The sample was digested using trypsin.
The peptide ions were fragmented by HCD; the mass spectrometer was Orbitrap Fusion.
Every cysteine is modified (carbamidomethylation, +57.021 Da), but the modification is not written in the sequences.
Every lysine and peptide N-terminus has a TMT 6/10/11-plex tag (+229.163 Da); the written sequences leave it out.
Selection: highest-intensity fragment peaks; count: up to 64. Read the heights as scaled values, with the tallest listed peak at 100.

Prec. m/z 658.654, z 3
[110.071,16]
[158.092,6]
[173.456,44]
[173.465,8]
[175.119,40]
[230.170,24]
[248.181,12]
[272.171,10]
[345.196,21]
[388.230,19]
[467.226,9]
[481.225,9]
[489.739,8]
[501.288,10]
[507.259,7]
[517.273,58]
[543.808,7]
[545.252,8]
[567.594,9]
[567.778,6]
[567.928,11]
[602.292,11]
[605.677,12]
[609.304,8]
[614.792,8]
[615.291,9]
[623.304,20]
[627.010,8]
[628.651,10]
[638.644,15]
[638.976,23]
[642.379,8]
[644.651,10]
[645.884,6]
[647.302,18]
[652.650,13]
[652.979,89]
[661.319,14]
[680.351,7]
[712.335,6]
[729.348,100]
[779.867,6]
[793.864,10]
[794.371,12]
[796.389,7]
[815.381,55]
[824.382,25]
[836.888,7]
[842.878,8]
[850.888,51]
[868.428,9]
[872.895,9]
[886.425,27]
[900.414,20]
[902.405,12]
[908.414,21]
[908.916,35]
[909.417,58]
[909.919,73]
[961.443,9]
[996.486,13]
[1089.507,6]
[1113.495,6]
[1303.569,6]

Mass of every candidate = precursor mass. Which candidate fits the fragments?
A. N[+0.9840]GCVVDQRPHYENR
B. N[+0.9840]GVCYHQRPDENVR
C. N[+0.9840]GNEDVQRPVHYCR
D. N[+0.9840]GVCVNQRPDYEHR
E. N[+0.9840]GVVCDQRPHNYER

Answer: B
The counts of b and y ions that match are 5 for A, 18 for B, 4 for C, 6 for D and 6 for E.

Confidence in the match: almost certain
Fragment annotation: 110.07 is imm(H), 158.09 is y1-17, 175.12 is y1, 230.17 is cleaved tag, 345.20 is b1, 388.23 is y3, 481.23 is b6^2, 501.29 is b3, 507.26 is y8^2, 517.27 is y4, 545.25 is b7^2, 614.79 is b8-17^2, 615.29 is b8-17^2 iso1, 623.30 is b8^2, 652.65 is precursor-18^3, 652.98 is precursor-17^3, 661.32 is b4, 729.35 is y6, 793.86 is b11^2, 794.37 is b11^2 iso1, 796.39 is a5, 815.38 is y13^2, 824.38 is b5, 850.89 is b12^2, 868.43 is y7-17, 900.41 is b13^2, 961.44 is b6, 996.49 is y8-17, 1089.51 is b7